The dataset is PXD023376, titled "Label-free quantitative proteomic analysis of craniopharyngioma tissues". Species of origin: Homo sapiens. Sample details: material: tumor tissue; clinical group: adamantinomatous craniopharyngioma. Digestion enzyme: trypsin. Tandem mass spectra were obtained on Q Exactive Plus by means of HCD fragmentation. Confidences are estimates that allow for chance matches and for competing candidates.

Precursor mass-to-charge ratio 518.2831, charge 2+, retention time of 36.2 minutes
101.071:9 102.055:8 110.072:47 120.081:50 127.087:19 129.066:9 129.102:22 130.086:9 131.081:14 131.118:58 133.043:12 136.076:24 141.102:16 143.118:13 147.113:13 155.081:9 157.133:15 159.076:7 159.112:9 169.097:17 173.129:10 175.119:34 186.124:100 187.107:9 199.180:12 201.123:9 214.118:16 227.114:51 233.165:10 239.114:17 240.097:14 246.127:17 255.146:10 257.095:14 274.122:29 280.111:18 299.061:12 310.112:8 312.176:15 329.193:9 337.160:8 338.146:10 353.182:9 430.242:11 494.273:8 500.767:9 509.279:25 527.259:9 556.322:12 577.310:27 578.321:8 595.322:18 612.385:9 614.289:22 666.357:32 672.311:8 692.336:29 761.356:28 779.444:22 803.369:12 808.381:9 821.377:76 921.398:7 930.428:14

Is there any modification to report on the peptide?
The answer is no.

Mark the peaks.
101.071 a_1; 120.081 Imm-F; 175.119 y_1; 239.114 b_2-H2O; 240.097 b_2-NH3; 353.182 b_3-NH3; 494.273 y_4; 509.279 precursor-H2O^2; 577.310 y_5-H2O; 595.322 y_5; 666.357 y_6; 779.444 y_7

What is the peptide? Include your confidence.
{"QQIATTFAR": "high"}

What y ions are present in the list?
y1, y4, y5, y6 and y7.

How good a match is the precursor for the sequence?
That is an error of +0.7 ppm, since the calculated m/z is 518.2827.